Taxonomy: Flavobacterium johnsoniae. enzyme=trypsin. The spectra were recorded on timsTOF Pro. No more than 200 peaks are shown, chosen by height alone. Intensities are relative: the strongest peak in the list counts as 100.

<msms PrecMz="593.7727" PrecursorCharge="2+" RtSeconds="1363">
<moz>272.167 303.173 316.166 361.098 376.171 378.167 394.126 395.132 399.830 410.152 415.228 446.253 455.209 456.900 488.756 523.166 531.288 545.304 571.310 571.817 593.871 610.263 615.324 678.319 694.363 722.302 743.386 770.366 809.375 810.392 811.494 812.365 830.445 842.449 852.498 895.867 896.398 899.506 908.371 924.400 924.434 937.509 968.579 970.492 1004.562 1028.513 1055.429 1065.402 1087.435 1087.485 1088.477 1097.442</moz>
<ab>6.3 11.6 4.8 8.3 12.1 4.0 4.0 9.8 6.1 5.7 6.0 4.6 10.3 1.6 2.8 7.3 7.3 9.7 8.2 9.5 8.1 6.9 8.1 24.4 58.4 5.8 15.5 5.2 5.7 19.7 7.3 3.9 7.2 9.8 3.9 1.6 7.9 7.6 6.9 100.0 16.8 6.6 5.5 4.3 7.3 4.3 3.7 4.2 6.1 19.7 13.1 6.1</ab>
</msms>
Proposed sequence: VYDDYEVQR [0.99]
PTMs: none | Error: +0.5 ppm | Cleavages seen: 6 of 8 | Species: Flavobacterium johnsoniae | Neutral mass: 1185.531 Da
Interpreted peaks: 303.173 is y2, 531.288 is y4, 694.363 is y5, 809.375 is y6, 924.400 is y7, 1087.485 is y8, 378.167 is b3, 394.126 is YDD internal, 523.166 is DDYE internal